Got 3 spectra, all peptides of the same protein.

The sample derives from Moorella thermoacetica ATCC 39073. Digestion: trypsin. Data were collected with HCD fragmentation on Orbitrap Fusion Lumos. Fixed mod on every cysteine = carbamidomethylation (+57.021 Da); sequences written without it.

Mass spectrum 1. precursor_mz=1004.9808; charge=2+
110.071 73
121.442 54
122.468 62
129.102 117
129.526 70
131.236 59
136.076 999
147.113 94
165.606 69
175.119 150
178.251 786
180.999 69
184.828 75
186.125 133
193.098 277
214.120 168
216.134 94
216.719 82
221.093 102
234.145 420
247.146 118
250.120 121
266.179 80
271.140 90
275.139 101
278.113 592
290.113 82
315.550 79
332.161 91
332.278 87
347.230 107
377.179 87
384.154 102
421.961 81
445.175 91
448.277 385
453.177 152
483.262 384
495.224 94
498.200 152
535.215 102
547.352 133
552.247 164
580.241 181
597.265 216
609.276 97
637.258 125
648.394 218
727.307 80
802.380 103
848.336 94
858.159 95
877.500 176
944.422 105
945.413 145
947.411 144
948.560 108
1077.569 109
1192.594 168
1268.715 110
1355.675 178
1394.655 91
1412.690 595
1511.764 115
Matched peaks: y1-18 at 129.102, imm. Y at 136.076, y1 at 147.113, int. NV-28 at 186.125, a2 at 193.098, int. NV at 214.120, y2-18 at 216.134, b2 at 221.093, y2 at 234.145, int. YN-28 at 250.120, int. NVG at 271.140, int. YN at 278.113, y3 at 347.230, int. YNV at 377.179, b3 at 384.154, y4 at 448.277, b4 at 498.200, y5 at 547.352, b5-17 at 580.241, b5 at 597.265, b6-17 at 637.258, y6 at 648.394, y8 at 877.500, y10 at 1077.569, y11 at 1192.594, y12 at 1355.675, y13 at 1412.690, y14 at 1511.764
Possible sequences:
1. GYYNVGYDEATQTVTISK (firm, 99%)

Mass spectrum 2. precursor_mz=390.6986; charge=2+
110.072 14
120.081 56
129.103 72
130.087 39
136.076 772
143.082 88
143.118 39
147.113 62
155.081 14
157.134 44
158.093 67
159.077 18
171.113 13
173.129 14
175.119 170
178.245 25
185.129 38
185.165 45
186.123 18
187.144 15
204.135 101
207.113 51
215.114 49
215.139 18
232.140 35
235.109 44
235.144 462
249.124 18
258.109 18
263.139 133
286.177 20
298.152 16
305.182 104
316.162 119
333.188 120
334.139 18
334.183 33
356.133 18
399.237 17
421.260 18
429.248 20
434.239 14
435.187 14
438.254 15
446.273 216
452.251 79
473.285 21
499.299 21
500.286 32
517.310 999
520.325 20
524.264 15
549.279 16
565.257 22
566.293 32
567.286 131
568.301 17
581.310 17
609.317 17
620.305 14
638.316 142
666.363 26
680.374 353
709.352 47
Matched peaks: imm. F at 120.081, y1-18 at 129.103, y1-17 at 130.087, b2 at 143.082, y1 at 147.113, a3 at 186.123, y2 at 204.135, y3 at 305.182, y4-18 at 434.239, y4 at 452.251, y6-18 at 620.305, y6 at 638.316, y7 at 709.352
Possible sequences:
1. AAADFTGK (firm, 99%)

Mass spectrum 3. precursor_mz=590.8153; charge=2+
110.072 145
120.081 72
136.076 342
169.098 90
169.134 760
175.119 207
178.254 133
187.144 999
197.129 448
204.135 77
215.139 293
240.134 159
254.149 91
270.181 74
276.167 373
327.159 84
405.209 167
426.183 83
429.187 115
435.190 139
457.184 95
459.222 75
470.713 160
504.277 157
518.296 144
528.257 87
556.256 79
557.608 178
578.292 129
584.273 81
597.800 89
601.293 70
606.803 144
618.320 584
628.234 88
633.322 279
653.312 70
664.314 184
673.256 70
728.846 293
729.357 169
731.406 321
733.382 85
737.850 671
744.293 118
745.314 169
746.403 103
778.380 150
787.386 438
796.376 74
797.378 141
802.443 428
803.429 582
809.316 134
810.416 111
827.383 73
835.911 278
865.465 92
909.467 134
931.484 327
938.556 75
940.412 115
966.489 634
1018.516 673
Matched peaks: imm. Y at 136.076, a2 at 187.144, b2-18 at 197.129, y2 at 204.135, b2 at 215.139, y5 at 518.296, y6 at 633.322, y7 at 746.403, y8 at 803.429, y9 at 966.489
Possible sequences:
1. TLYGLDNTVGK (firm, 99%)

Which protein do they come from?
Copper amine oxidase-like protein (Moth_2343, Q2RG10).

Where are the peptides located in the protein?
TLYGLDNTVGK (196-206), AAADFTGK (427-434), GYYNVGYDEATQTVTISK (734-751).

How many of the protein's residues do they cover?
Of the 751 residues in the protein, the peptides cover 37, or 5%.